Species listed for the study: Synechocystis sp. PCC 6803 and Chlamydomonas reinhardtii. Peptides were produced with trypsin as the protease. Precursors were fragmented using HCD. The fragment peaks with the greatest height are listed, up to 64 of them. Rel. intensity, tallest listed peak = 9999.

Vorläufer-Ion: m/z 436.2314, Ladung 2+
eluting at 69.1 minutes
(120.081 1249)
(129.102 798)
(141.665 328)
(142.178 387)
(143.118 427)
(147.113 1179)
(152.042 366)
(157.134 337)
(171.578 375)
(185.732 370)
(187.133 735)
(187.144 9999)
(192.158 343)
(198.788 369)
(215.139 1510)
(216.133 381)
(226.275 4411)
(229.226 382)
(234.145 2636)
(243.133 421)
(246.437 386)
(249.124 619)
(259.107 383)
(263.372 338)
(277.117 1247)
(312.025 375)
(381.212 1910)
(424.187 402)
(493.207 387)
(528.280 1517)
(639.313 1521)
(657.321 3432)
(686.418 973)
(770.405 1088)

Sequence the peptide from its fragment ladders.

The uncharged mass of the precursor at m/z 436.2314 (2+) is 870.448 Da.

From the C-terminus, the y series, with water plus one proton (19.018) as its origin:
y1 147.113: +128.095 = K
y2 234.145: +87.032 = S
y3 381.212: +147.067 = F
y4 528.280: +147.068 = F
y5 657.321: +129.041 = E
y6 770.405: +113.084 = L/I
Interval from the last y ion to the full peptide (MH+): 101.05 = T

Result: TLEFFSK, 870.449 Da (calculated). The mass differences alone cannot distinguish L from I.

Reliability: very strong
Interpreted peaks:
* 147.113 = y1
* 234.145 = y2
* 381.212 = y3
* 528.280 = y4
* 657.321 = y5
* 770.405 = y6
* 215.139 = b2
* 129.102 = y1-H2O
* 216.133 = y2-H2O
* 639.313 = y5-H2O
* 187.144 = a2
* 243.133 = int. LE
* 249.124 = int. EF-CO
* 259.107 = int. EF-H2O
* 277.117 = int. EF
* 424.187 = int. EFF
* 120.081 = imm F